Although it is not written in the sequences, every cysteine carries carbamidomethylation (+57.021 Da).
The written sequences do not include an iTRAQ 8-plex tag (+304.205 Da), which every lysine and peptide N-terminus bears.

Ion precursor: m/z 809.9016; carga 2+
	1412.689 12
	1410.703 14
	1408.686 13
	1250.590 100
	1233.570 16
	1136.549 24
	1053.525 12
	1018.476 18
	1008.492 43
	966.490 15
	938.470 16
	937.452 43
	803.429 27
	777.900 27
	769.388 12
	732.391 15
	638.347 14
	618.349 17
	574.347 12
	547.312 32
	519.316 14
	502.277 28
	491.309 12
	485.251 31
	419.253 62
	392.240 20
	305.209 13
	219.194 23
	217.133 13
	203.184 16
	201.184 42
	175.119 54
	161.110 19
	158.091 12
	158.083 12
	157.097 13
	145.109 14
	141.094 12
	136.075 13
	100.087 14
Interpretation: NQAGGAYSPFM(ox)R
Confidence: secure
Other contenders: nothing close
Elemental formula: C63[13C]7H107N20[15N]O21S
Calculated mass: 1617.7876 Da
Mass error: +0.6 ppm
Intensity explained: 49%
Cleavages seen: 8 of 11
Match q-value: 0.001
Protein match: Uncharacterized protein (PTTT1_LOCUS5854, A0A8J9S2Y2)
Neutral mass: 1617.789 Da
Order not shown by the fragments: P9-M11
Peak identities: 419.253: b1, 175.119: y1, 1008.492: y10-CH4SO, 937.452: y9-CH4SO, 547.312: b2, 502.277: y4-CH4SO, 777.900: prec-CH4SO(2+), 803.429: b6, 1136.549: y11-CH4SO, 618.349: b3, 732.391: b5, 966.490: b7, 519.316: a2, 136.075: Y immonium, 305.209: whole tag, 158.091: y1-NH3, 1053.525: b8

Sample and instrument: The sample was sourced from Phaeodactylum tricornutum. Experimental condition: material: cells. The protease here was trypsin. Instrument | LTQ Orbitrap Velos.